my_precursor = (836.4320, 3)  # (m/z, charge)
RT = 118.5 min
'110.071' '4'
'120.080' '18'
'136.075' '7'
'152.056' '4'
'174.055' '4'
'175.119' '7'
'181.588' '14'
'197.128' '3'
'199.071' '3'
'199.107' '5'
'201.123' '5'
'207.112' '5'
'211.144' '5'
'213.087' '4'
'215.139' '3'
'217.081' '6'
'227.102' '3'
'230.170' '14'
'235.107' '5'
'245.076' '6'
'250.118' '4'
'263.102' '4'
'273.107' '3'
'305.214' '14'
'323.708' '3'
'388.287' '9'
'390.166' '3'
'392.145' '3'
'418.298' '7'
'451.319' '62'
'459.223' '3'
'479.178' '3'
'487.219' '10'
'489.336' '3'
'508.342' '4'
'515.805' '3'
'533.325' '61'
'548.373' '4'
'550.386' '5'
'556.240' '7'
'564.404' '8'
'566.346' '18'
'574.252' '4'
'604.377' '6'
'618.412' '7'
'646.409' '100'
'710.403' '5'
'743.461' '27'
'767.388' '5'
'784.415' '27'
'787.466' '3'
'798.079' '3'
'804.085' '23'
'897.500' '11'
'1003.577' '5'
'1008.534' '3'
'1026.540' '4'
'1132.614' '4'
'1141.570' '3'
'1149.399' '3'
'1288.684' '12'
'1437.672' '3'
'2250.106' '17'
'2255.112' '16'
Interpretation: (+304.21)-LDLPPYESFDELW(+31.99)DK(+304.21)
Est. probability: 0.90
Mods: a TMTpro tag on the N-terminus, dioxidation on W13 and a TMTpro tag on K15 | Share of listed intensity explained: 67% | Bonds covered: 12 of 14 | From protein: E3 ubiquitin-protein ligase NEDD4 (Nedd4, P46935) | Protein positions: 858-872 | Organism: Mus musculus | Order taken from the database: P5-Y6, S8-F9
Peaks accounted for:
'110.071' '4' ?
'120.080' '18' F immonium
'136.075' '7' Y immonium
'152.056' '4' ?
'174.055' '4' ?
'175.119' '7' ?
'181.588' '14' ?
'197.128' '3' ?
'199.071' '3' internal ES-H2O
'199.107' '5' ?
'201.123' '5' ?
'207.112' '5' internal SF-CO
'211.144' '5' internal LP
'213.087' '4' ?
'215.139' '3' ?
'217.081' '6' internal ES
'227.102' '3' ?
'230.170' '14' ?
'235.107' '5' internal SF
'245.076' '6' internal DE
'250.118' '4' ?
'263.102' '4' internal FD
'273.107' '3' ?
'305.214' '14' cleaved tag
'323.708' '3' ?
'388.287' '9' ?
'390.166' '3' internal PYE
'392.145' '3' internal FDE
'418.298' '7' b1
'451.319' '62' y1
'459.223' '3' ?
'479.178' '3' internal ESFD
'487.219' '10' internal PPYE
'489.336' '3' ?
'508.342' '4' ?
'515.805' '3' ?
'533.325' '61' b2
'548.373' '4' ?
'550.386' '5' ?
'556.240' '7' ?
'564.404' '8' ?
'566.346' '18' y2
'574.252' '4' internal PPYES
'604.377' '6' ?
'618.412' '7' a3
'646.409' '100' b3
'710.403' '5' ?
'743.461' '27' b4
'767.388' '5' y3-NH3
'784.415' '27' y3
'787.466' '3' ?
'798.079' '3' ?
'804.085' '23' ?
'897.500' '11' y4
'1003.577' '5' b6
'1008.534' '3' y5-H2O
'1026.540' '4' y5
'1132.614' '4' b7
'1141.570' '3' y6
'1149.399' '3' ?
'1288.684' '12' ?
'1437.672' '3' ?
'2250.106' '17' ?
'2255.112' '16' ?

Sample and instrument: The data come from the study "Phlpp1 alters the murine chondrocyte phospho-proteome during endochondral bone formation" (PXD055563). Sampled organism(s): Mus musculus. The sample: material: chondrocytes; extract: phosphopeptide enriched (Fe-NTA); fraction: 03. Proteins were subjected to digestion with trypsin. Acquisition was done on Orbitrap Fusion Lumos.